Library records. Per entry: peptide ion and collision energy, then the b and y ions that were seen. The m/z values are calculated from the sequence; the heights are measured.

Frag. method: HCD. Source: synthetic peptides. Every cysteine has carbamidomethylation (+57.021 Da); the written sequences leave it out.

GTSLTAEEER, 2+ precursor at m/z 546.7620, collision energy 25
[159.076, 106] (b2)
[175.119, 33] (y1)
[246.108, 81] (b3)
[304.162, 43] (y2)
[359.193, 69] (b4)
[367.669, 62] (y6++)
[424.211, 82] (y7++)
[433.204, 87] (y3)
[460.240, 89] (b5)
[467.727, 111] (y8++)
[518.251, 20] (y9++)
[531.277, 25] (b6)
[562.247, 276] (y4)
[633.284, 570] (y5)
[660.320, 7] (b7)
[734.332, 999] (y6)
[847.416, 157] (y7)
[934.448, 303] (y8)

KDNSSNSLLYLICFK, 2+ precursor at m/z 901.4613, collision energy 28
[147.113, 147] (y1)
[244.129, 111] (b2)
[294.181, 333] (y2)
[358.172, 57] (b3)
[445.204, 38] (b4)
[454.212, 999] (y3)
[480.243, 31] (b9++)
[532.236, 34] (b5)
[561.775, 93] (b10++)
[567.296, 407] (y4)
[618.317, 117] (b11++)
[646.279, 76] (b6)
[674.859, 38] (b12++)
[680.380, 417] (y5)
[733.311, 54] (b7)
[754.874, 20] (b13++)
[837.414, 23] (y14++)
[843.443, 442] (y6)
[846.395, 172] (b8)
[956.527, 305] (y7)
[959.479, 297] (b9)
[1069.611, 139] (y8)
[1122.543, 294] (b10)
[1156.643, 158] (y9)
[1235.627, 343] (b11)
[1270.686, 118] (y10)
[1348.711, 382] (b12)
[1357.718, 127] (y11)
[1444.750, 84] (y12)
[1508.741, 104] (b13)
[1558.793, 128] (y13)
[1655.810, 51] (b14)
[1673.820, 182] (y14)

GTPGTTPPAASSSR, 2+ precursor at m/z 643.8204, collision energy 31
[159.076, 71] (b2)
[175.119, 92] (y1)
[256.129, 110] (b3)
[262.151, 44] (y2)
[313.151, 63] (b4)
[386.701, 236] (y8++)
[507.252, 44] (y5)
[564.786, 999] (y12++)
[675.342, 155] (y7)
[709.352, 59] (b8)
[772.395, 844] (y8)
[873.442, 211] (y9)
[974.490, 103] (y10)
[1031.512, 91] (y11)